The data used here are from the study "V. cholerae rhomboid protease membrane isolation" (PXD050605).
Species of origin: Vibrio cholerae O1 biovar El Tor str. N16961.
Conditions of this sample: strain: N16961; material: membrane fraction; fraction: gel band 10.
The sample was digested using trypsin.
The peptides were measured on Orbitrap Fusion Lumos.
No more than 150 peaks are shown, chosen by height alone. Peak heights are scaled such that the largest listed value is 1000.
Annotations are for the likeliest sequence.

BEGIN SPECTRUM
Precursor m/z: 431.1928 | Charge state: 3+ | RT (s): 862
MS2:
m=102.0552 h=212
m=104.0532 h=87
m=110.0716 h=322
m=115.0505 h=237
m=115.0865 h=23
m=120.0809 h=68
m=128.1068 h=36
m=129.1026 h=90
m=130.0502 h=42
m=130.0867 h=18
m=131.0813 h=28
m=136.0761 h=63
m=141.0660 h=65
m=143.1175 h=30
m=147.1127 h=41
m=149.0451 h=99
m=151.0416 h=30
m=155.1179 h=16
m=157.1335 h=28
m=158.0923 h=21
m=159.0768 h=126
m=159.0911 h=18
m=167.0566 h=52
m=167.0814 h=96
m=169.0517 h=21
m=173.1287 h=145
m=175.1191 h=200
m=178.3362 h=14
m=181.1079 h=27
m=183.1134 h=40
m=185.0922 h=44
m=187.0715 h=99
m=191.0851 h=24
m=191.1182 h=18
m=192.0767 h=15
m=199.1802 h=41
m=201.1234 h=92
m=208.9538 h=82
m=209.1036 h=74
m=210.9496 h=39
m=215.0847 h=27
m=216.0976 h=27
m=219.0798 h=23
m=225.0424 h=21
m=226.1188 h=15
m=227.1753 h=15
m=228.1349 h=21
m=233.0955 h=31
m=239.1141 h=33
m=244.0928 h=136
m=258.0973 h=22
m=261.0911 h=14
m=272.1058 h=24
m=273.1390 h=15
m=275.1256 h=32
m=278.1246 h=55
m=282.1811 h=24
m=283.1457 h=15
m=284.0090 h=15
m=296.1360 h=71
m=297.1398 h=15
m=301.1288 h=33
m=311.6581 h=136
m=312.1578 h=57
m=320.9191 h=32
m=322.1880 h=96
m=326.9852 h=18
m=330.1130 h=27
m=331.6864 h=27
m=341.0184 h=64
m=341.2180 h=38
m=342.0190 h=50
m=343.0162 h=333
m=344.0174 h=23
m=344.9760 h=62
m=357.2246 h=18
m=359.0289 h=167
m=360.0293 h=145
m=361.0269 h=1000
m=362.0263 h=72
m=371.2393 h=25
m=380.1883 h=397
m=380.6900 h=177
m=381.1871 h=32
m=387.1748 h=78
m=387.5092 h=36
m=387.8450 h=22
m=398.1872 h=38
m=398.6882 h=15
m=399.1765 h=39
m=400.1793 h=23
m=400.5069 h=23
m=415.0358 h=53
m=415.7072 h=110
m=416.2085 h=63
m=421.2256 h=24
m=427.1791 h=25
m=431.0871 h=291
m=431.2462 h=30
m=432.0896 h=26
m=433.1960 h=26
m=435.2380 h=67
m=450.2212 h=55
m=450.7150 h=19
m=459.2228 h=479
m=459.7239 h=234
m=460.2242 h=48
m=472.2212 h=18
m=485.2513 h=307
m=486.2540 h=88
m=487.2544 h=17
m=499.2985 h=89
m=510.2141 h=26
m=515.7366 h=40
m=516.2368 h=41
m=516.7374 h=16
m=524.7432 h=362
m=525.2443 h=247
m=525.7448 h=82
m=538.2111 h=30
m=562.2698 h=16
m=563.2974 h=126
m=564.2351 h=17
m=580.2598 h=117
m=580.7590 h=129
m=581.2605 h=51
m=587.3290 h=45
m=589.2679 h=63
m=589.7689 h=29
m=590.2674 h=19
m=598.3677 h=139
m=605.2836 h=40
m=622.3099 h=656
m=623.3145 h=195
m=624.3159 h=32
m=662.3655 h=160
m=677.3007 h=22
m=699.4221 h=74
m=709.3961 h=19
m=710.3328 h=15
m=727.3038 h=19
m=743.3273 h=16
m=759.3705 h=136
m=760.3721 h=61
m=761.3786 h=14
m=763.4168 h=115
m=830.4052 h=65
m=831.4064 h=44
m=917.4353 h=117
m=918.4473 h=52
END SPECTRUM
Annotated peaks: 175.1191 is y1 | 830.4052 is y7 | 415.7072 is y7^2+ | 917.4353 is y8 | 459.2228 is y8^2+ | 524.7432 is y9^2+ | 589.2679 is y10^2+ | 244.0928 is b2 | 158.0923 is y1-NH3 | 450.2212 is y8-H2O^2+ | 450.7150 is y8-NH3^2+ | 515.7366 is y9-H2O^2+ | 516.2368 is y9-NH3^2+ | 580.2598 is y10-H2O^2+ | 580.7590 is y10-NH3^2+ | 216.0976 is a2 | 102.0552 is Imm-E | 104.0532 is Imm-M | 416.2085 is y7^2+ iso1 | 459.7239 is y8^2+ iso1 | 460.2242 is y8^2+ iso2 | 516.7374 is y9-NH3^2+ iso1 | 525.2443 is y9^2+ iso1 | 525.7448 is y9^2+ iso2 | 581.2605 is y10-NH3^2+ iso1 | 589.7689 is y10^2+ iso1 | 590.2674 is y10^2+ iso2 | 831.4064 is y7 iso1
Assignment: NEMSDLNANQR
Posterior probability: 0.80
Lower-ranked matches: something else, probability 0.20